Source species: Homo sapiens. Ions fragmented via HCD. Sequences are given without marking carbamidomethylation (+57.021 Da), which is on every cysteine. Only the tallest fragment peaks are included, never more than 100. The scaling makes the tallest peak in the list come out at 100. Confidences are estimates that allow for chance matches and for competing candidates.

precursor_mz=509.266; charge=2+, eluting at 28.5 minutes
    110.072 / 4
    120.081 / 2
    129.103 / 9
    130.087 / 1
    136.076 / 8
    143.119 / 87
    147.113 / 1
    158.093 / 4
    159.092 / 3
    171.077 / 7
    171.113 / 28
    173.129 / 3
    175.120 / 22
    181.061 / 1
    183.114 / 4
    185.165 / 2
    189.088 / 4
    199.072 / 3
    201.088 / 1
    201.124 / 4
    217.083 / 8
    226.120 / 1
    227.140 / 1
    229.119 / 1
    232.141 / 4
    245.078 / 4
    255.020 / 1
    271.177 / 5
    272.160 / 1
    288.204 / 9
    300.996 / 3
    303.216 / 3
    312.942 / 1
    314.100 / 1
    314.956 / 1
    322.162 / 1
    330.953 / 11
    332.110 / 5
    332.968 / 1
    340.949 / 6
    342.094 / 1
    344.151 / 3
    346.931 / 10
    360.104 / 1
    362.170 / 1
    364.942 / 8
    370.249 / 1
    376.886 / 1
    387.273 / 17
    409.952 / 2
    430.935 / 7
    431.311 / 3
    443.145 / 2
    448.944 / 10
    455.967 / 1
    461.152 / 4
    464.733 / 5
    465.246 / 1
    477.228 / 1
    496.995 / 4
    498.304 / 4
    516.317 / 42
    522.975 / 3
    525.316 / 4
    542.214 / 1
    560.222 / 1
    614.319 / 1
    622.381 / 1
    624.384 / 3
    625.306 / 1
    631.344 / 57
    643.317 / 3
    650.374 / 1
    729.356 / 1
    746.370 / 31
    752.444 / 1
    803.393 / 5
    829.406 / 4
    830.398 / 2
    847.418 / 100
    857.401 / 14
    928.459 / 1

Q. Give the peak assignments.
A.
175.120: y1
288.204: y2
387.273: y3
516.317: y4
631.344: y5
746.370: y6
847.418: y7
171.113: b2
272.160: b3
158.093: y1-NH3
271.177: y2-NH3
370.249: y3-NH3
498.304: y4-H2O
614.319: y5-NH3
829.406: y7-H2O
830.398: y7-NH3
143.119: a2
173.129: VT-CO internal
183.114: VT-H2O internal
189.088: TD-CO internal
199.072: TD-H2O internal
201.124: VT internal
217.083: TD internal
229.119: EV internal
245.078: DE internal
314.100: TDD-H2O internal
332.110: TDD internal
342.094: DDE-H2O internal
360.104: DDE internal
461.152: TDDE internal

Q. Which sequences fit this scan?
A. AVTDDEVIR
Assignment confidence: high

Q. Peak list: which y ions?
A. y1, y2, y3, y4, y5, y6 and y7.

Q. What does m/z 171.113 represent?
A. The signal at m/z 171.113 is annotated b2: the first 2 residues (AV), charge 1+.

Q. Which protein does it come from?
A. THO complex subunit 7 (THOC7, Q6I9Y2), residues 3 to 11.